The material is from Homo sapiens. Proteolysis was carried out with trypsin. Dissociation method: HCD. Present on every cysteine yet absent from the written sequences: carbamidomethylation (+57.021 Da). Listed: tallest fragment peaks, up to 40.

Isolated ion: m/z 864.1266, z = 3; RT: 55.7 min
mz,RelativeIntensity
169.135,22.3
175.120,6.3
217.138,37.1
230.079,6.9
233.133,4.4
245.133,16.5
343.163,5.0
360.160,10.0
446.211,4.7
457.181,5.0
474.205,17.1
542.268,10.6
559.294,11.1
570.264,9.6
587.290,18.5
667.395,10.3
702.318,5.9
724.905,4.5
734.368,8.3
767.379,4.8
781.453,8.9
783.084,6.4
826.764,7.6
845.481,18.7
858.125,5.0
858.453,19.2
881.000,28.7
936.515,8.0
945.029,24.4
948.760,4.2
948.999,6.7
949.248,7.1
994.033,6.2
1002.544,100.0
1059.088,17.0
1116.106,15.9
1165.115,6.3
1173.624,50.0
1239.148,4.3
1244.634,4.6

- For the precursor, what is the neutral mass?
  Applying (m/z − 1.00728) × 3 yields 2589.358 Da.

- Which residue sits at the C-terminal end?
  R, that is, arginine.

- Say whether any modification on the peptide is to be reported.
  None to report.

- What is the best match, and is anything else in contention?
  LMDNIDQAQLDWELIYIGRKR
ID confidence: 99%

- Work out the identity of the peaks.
  y1 175.120
a2 217.138
internal-DN 230.079
b2 245.133
internal-DNI 343.163
b3 360.160
a4 446.211
b4-NH3 457.181
b4 474.205
a5 559.294
b5-NH3 570.264
b5 587.290
y10^2 667.395
b6 702.318
y11^2 724.905
y12^2 781.453
y13^2 845.481
precursor-H2O^3 858.125
precursor-NH3^3 858.453
y14^2 881.000
y15-NH3^2 936.515
y15^2 945.029
y16-NH3^2 994.033
y16^2 1002.544
y17^2 1059.088
y18^2 1116.106
y19-NH3^2 1165.115
y19^2 1173.624
y20^2 1239.148

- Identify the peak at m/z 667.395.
  The ion y10^2 gives the peak at m/z 667.395; it corresponds to the last 10 residues (WELIYIGRKR), charge 2+.

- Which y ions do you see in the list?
  y1, y10, y11, y12, y13, y14, y15, y16, y17, y18, y19 and y20.